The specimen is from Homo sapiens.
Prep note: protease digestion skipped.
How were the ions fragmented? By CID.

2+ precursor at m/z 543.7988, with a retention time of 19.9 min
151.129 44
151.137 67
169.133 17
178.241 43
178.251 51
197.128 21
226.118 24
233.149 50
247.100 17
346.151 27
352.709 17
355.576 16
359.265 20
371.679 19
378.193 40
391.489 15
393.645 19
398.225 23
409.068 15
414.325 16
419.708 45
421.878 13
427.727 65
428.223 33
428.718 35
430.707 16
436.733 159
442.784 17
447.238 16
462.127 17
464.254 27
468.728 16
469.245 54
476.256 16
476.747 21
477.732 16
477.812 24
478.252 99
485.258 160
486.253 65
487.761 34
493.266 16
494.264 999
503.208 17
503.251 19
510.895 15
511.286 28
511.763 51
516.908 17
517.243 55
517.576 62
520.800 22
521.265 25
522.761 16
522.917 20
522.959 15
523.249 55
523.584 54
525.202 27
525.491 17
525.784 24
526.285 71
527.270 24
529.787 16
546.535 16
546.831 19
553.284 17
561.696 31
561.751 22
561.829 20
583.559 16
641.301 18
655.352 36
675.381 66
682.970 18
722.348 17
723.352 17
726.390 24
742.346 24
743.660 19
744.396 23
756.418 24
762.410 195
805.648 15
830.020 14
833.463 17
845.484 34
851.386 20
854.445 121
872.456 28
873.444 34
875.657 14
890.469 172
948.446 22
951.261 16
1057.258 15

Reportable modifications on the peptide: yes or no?
Modifications to report: none.

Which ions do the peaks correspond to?
169.133	a2
197.128	b2
226.118	int. PQ
233.149	y2
427.727	b8^2
436.733	y8-H2O^2
469.245	b9-H2O^2
478.252	b9^2
485.258	y9-H2O^2
494.264	y9^2
655.352	b6
675.381	y6
726.390	b7
744.396	y7-H2O
762.410	y7
854.445	b8
872.456	y8-H2O
873.444	y8-NH3
890.469	y8

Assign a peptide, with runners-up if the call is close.
VPQSSRAQTL - 99%

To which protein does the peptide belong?
MHC class I polypeptide-related sequence B (MICB, Q29980), residues 152 to 161.